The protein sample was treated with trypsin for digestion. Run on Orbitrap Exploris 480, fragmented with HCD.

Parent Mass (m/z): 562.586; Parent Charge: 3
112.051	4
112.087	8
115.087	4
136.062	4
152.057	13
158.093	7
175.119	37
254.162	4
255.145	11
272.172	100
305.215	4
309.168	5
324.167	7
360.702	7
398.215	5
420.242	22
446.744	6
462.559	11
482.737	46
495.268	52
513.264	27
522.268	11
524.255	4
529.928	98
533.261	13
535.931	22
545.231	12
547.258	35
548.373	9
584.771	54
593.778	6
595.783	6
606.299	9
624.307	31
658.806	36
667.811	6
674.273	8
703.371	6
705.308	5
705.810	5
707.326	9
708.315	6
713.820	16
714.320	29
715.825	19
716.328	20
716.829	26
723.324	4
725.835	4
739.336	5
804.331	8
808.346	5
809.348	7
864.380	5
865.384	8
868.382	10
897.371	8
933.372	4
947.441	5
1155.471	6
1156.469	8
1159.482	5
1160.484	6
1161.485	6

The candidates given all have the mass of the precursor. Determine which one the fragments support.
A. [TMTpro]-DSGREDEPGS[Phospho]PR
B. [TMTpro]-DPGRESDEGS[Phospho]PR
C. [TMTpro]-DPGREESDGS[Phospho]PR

A, [TMTpro]-DSGREDEPGS[Phospho]PR. The matched b and y ions number 7 for A, 5 for B and 5 for C.

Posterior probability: 99%
Assigned peaks:
imm(R-NH3) 112.087
y1-NH3 158.093
y1 175.119
y2-H2O 254.162
y2-NH3 255.145
y2 272.172
cleaved tag 305.215
b4++ 360.702
y4-H3PO4 398.215
b1 420.242
b6++ 482.737
y5-H3PO4 495.268
p-H3PO4+++ 529.928
b7++ 547.258
y11-H3PO4++ 584.771
b8++ 595.783
b10-H3PO4++ 658.806
b4-NH3 703.371
b11-H3PO4++ 707.326
y7-H3PO4 739.336
y8-H3PO4 868.382
b6-NH3 947.441